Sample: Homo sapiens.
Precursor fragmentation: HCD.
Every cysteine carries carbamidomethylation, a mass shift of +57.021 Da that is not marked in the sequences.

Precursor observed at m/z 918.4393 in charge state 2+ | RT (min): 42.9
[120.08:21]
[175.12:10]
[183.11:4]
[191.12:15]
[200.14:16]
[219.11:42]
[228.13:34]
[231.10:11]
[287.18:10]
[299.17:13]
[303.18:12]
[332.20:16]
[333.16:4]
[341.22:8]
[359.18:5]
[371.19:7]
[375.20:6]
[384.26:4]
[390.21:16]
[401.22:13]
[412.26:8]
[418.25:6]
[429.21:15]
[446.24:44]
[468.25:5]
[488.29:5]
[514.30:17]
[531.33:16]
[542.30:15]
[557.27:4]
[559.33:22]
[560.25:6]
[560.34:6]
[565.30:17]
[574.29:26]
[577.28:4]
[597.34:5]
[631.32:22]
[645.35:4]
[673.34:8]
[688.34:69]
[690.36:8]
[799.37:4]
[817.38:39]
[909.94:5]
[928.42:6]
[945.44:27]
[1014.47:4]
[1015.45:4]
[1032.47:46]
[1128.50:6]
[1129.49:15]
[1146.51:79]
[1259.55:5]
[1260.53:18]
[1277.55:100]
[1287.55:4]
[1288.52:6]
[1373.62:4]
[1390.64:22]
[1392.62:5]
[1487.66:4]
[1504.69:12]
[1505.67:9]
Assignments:
mz,ion
175.12,y(1)
303.18,y(2)
390.21,y(3)
574.29,y(5)
631.32,y(6)
688.34,y(7)
817.38,y(8)
945.44,y(9)
1032.47,y(10)
1146.51,y(11)
1277.55,y(12)
1390.64,y(13)
1504.69,y(14)
219.11,b(2)
332.20,b(3)
446.24,b(4)
559.33,b(5)
690.36,b(6)
557.27,y(5)-NH3
799.37,y(8)-H2O
928.42,y(9)-NH3
1014.47,y(10)-H2O
1015.45,y(10)-NH3
1128.50,y(11)-H2O
1129.49,y(11)-NH3
1259.55,y(12)-H2O
1260.53,y(12)-NH3
1373.62,y(13)-NH3
1487.66,y(14)-NH3
429.21,b(4)-NH3
542.30,b(5)-NH3
673.34,b(6)-NH3
191.12,a(2)
418.25,a(4)
531.33,a(5)
200.14,internal LN-CO
228.13,internal LN
299.17,internal ALN
341.22,internal LNI
359.18,internal NIM
412.26,internal ALNI
120.08,Imm-F
Candidate peptides: {"FALNIMNSQEGGPSSQR": "99%"}
PTMs: none; Formula: C76H122N24O27S; Matched intensity: 85%; Bonds covered: 14 of 16; From protein: Ena/VASP-like protein (EVL, Q9UI08); Location: 107-123; Species: Homo sapiens; Neutral mass: 1834.864 Da